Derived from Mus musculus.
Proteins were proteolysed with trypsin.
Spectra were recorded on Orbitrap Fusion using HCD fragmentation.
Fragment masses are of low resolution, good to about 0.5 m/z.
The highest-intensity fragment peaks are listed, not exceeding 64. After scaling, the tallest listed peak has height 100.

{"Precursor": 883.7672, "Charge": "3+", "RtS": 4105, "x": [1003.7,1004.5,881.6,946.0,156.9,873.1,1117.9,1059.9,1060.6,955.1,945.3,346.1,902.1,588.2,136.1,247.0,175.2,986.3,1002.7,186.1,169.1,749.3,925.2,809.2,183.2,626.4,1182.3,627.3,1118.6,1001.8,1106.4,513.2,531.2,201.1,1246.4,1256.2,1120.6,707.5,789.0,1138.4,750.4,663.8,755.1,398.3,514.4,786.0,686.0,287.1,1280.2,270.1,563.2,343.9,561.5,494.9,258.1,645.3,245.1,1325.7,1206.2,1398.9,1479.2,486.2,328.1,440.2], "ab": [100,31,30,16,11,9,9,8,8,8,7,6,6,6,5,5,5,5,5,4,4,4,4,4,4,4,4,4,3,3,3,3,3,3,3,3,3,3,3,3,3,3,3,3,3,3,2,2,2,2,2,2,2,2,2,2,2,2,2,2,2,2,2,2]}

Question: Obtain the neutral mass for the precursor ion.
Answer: Taking the proton mass 1.00728 off the m/z and then multiplying by 3 gives 2648.280 Da.

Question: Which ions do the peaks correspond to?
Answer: 175.2 is y1, 1120.6 is y9, 881.6 is y16++, 955.1 is y17++, 1003.7 is y18++, 1059.9 is y19++, 1117.9 is y20++, 1182.3 is y21++, 186.1 is b2, 287.1 is b3, 531.2 is b5, 156.9 is y1-H2O, 258.1 is y2-H2O, 946.0 is y17-H2O++, 169.1 is b2-NH3, 270.1 is b3-NH3, 398.3 is b4-H2O, 513.2 is b5-H2O, 626.4 is b6-H2O

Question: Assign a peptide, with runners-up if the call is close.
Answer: ANTEDLPFPPASSSDSFRNQLVTR
Estimated confidence: 99%

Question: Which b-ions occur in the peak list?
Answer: b2, b3 and b5.